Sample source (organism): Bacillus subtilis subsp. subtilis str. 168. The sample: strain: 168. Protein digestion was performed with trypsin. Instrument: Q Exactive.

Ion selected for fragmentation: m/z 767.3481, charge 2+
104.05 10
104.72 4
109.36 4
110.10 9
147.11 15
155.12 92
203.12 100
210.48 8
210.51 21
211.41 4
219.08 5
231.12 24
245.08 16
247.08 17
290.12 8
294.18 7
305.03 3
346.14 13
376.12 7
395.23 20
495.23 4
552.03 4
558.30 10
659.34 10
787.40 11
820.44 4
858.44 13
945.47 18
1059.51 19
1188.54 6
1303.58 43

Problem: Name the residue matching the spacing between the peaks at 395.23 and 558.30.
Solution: Delta = 163.07; match: tyrosine (Y) (residue mass 163.06).

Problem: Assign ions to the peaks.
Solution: 147.11: y1 +K, 294.18: y2 +F, 395.23: y3 +T, 558.30: y4 +Y, 659.34: y5 +T, 787.40: y6 +Q, 858.44: y7 +A, 945.47: y8 +S, 1059.51: y9 +N, 1188.54: y10 +E, 1303.58: y11 +D, 231.12: b2 +VM, 346.14: b3 +D, 203.12: a2, 219.08: int. MD-CO, 245.08: int. DE, 247.08: int. MD, 376.12: int. MDE, 104.05: M immonium

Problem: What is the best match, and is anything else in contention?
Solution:
#1 VMDENSAQTYTFK | near certain, 99%

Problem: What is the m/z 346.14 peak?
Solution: You are looking at b3 at m/z 346.14, which corresponds to the first 3 residues (VMD), charge 1+.

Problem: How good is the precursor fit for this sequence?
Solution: The m/z should be 767.3481 in theory, so the error is 0.0 ppm.

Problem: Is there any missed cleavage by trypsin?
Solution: Zero missed sites.